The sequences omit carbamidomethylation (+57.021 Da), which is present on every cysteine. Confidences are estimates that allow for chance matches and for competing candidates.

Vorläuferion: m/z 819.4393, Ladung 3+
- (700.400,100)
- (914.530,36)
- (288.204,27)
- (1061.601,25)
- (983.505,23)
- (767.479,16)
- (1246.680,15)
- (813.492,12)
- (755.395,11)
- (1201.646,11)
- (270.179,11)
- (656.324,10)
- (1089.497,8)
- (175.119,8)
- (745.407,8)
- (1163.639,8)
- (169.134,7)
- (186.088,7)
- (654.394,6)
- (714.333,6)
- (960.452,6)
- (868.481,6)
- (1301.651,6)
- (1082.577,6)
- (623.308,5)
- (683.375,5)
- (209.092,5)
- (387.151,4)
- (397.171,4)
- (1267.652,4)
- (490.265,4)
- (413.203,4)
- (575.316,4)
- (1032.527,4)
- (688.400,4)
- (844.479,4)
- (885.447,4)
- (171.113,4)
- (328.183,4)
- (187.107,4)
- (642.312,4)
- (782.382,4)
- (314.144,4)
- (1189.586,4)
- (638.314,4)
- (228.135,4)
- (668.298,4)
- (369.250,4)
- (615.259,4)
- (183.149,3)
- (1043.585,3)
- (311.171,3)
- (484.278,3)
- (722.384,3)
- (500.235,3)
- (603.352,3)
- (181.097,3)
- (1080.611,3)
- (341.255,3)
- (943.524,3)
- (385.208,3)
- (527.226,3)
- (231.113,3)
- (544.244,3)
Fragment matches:
171.113 → b2
175.119 → y1
186.088 → int QG
228.135 → int VQ
270.179 → b3
288.204 → y2
314.144 → int QGQ
341.255 → a4
369.250 → b4
385.208 → int GDVL
387.151 → int VDGD
413.203 → int PLSD
484.278 → b5
490.265 → y4
603.352 → y5
638.314 → b7-H2O
656.324 → b7
683.375 → y6-NH3
700.400 → y6
755.395 → b8
813.492 → y7
868.481 → b9
914.530 → y8
983.505 → b10
1043.585 → y9-H2O
1061.601 → y9
1082.577 → b11
1246.680 → y11
1267.652 → b13
Plausible peptides:
- IGVVDGDVLDVQGQFTIPLSDLR (near certain)
PTMs: none
Cleavages seen: 19 of 22
Source protein: Phosphoribosylformylglycinamidine synthase subunit PurL (purL, A0ABY3Z3V4)
Protein positions: 715-737
Protein's organism: Streptomyces rimosus
Observed mass: 2455.296 Da
Order not shown by the fragments: I1-G2, G6-D7, S20-D21

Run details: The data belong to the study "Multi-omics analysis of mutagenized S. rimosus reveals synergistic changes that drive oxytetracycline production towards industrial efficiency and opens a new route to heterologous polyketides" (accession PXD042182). Organism(s): Streptomyces rimosus subsp. rimosus. The sample: material: cells. The digest was prepared with trypsin. Measured on Q Exactive HF. Where isotope peaks gave a fragment's charge, it was converted to its singly charged m/z.